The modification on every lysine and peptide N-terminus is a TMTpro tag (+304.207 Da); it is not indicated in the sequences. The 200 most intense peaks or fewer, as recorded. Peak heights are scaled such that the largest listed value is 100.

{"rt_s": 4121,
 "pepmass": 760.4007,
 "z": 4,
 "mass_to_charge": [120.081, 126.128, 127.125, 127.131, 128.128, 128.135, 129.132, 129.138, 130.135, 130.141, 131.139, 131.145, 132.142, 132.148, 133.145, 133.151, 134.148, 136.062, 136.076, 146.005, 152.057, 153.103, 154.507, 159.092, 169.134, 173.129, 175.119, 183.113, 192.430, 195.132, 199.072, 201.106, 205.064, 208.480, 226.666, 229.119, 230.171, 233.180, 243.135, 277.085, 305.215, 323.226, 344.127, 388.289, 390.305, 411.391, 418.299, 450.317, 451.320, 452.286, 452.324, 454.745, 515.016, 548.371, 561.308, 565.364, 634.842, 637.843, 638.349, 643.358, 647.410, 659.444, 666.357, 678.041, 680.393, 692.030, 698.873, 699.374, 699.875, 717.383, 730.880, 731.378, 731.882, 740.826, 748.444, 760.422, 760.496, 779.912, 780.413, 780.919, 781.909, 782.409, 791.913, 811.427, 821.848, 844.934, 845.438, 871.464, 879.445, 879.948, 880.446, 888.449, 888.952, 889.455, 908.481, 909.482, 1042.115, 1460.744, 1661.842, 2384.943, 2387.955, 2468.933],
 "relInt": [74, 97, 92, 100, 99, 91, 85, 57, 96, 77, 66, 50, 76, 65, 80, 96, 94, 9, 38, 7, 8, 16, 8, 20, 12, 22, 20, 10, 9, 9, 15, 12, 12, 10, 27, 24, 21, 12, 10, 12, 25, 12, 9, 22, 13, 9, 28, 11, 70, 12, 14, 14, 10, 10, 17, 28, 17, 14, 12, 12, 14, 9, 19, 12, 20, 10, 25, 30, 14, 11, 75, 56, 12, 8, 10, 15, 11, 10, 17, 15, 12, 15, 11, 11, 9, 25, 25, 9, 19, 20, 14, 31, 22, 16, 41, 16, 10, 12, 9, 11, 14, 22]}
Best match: IREYFGGFGEVESIELPMDNK (confidence 99%)
Formula: C125[13C]14H214N28[15N]4O41S
Precursor mass error: +0.7 ppm
Share of listed intensity explained: 75%
Bond coverage: 12 of 20
Protein's organism: Homo sapiens
Order not fixed by the main ion series: R2-F8, I14-L16
Fragment assignments: 451.320 y1 | 565.364 y2 | 680.393 y3 | 811.427 y4 | 908.481 y5 | 454.745 y5²⁺ | 418.299 b1 | 637.843 b8²⁺ | 666.357 b9²⁺ | 1460.744 b10 | 730.880 b10²⁺ | 780.413 b11²⁺ | 844.934 b12²⁺ | 888.449 b13²⁺ | 879.445 b13-H2O²⁺ | 390.305 a1 | 229.119 int EV | 243.135 int IE | 344.127 int PMD | 120.081 immonium F | 136.076 immonium Y | 305.215 whole tag | 126.128 tag reporter | 127.125 tag reporter | 127.131 tag reporter | 128.128 tag reporter | 128.135 tag reporter | 129.132 tag reporter | 129.138 tag reporter | 130.135 tag reporter | 130.141 tag reporter | 131.139 tag reporter | 131.145 tag reporter | 132.142 tag reporter | 132.148 tag reporter | 133.145 tag reporter | 133.151 tag reporter | 134.148 tag reporter | 452.324 y1 iso1 | 638.349 b8²⁺ iso1 | 731.378 b10²⁺ iso1 | 731.882 b10²⁺ iso2 | 780.919 b11²⁺ iso1 | 845.438 b12²⁺ iso1 | 879.948 b13-H2O²⁺ iso1 | 880.446 b13-H2O²⁺ iso2 | 888.952 b13²⁺ iso1 | 889.455 b13²⁺ iso2 | 909.482 y5 iso1

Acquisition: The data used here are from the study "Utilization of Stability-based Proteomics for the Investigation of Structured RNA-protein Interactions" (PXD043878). Species: Homo sapiens. Experimental condition: strain: LNCaP; material: nuclear lysate. Digestion: trypsin. Instrument and fragmentation method: Orbitrap Exploris 480, HCD.